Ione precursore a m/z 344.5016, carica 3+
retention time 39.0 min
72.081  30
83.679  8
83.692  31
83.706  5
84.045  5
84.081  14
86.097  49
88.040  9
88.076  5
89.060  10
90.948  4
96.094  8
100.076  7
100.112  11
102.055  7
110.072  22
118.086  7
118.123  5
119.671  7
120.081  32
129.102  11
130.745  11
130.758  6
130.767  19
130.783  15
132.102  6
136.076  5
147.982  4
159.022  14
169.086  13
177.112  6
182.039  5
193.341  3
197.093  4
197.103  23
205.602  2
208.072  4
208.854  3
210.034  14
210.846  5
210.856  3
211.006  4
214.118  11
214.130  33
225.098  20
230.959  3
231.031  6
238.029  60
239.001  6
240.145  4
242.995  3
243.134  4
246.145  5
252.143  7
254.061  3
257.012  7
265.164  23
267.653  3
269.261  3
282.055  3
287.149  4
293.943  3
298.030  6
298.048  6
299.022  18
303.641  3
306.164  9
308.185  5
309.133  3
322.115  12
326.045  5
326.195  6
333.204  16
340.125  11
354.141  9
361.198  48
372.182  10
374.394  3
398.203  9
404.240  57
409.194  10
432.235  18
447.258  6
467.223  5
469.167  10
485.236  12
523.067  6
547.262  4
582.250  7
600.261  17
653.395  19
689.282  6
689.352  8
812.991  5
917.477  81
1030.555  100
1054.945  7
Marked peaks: 132.102 -> y1 +L, 398.203 -> y3 +HE, 485.236 -> y4 +S, 600.261 -> y5 +D, 214.130 -> b2 +GR, 361.198 -> b3 +F, 432.235 -> b4 +A, 547.262 -> b5 +D, 243.134 -> y2-H2O, 467.223 -> y4-H2O, 582.250 -> y5-H2O, 197.103 -> b2-NH3, 333.204 -> a3, 404.240 -> a4, 322.115 -> int. DSH-H2O, 340.125 -> int. DSH, 354.141 -> int. SHE, 469.167 -> int. DSHE, 84.045 -> immonium E-H2O, 86.097 -> immonium L/I, 88.040 -> immonium D, 102.055 -> immonium E, 110.072 -> immonium H, 120.081 -> immonium F
Peptide call: GRFADSHEL
Conf.: 0.99
Formula: C44H66N14O15 | Theoretical neutral mass: 1030.4832 Da | Bonds covered: 6 of 8 | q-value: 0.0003 | Taxon: Homo sapiens | Neutral mass: 1030.483 Da | Residues the ladder does not order: G1-R2, H7-E8

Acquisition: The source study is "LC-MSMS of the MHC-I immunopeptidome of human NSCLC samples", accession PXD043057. The origin of the sample is Homo sapiens. Conditions of this sample: material: lung tumor tissue; clinical group: non-small cell lung carcinoma; extract: MHC class I immunoprecipitation (W6/32), eluted peptides. The analysis was done without digesting the sample with a protease. Which instrument? orbitrap.